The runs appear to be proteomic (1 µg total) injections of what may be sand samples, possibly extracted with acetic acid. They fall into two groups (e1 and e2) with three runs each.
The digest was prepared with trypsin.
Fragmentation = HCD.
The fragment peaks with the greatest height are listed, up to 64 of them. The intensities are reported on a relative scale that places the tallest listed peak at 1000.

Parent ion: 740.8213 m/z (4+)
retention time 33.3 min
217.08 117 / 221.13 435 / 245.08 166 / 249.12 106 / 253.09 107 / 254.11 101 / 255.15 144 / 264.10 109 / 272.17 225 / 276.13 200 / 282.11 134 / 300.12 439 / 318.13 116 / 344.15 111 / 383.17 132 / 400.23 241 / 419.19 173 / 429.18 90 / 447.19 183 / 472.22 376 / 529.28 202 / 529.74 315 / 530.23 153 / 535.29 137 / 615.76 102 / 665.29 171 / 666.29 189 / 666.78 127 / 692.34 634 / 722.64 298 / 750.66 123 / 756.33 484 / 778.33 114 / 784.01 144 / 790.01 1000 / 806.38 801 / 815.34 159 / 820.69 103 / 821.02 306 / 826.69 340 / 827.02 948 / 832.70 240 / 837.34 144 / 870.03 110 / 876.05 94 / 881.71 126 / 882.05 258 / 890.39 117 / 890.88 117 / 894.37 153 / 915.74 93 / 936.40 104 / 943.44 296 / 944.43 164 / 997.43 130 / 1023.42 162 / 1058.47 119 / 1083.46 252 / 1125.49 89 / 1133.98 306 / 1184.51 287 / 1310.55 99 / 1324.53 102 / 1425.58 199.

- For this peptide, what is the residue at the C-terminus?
  Residue: arginine (R).

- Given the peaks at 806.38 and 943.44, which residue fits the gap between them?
  Subtraction gives 137.06, which matches the residue mass of histidine (H) (137.06).

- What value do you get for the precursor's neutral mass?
  By the relation M = (m/z − 1.00728) × 4, M is 2959.256 Da.

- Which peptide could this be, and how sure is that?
  ESTFQTTGDVDRYETGDDHNYEQPR, 0.99

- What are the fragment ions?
  217.08 -> b2, 221.13 -> internal TF-CO, 249.12 -> internal TF, 253.09 -> internal DH, 255.15 -> y2-NH3, 272.17 -> y2, 276.13 -> internal FQ, 300.12 -> b3-H2O, 318.13 -> b3, 400.23 -> y3, 447.19 -> b4-H2O, 472.22 -> y7++, 529.28 -> y4, 529.74 -> y8++, 615.76 -> y10++, 665.29 -> y16+++, 666.29 -> y11++, 692.34 -> y5, 722.64 -> y18+++, 756.33 -> y19+++, 778.33 -> b7-NH3, 790.01 -> y20+++, 806.38 -> y6, 815.34 -> b14++, 832.70 -> y21+++, 881.71 -> y22+++, 882.05 -> y22+++ isotope, 890.39 -> y14++, 943.44 -> y7, 997.43 -> y16++, 1058.47 -> y8, 1083.46 -> y18++, 1125.49 -> y19-NH3++, 1133.98 -> y19++, 1184.51 -> y20++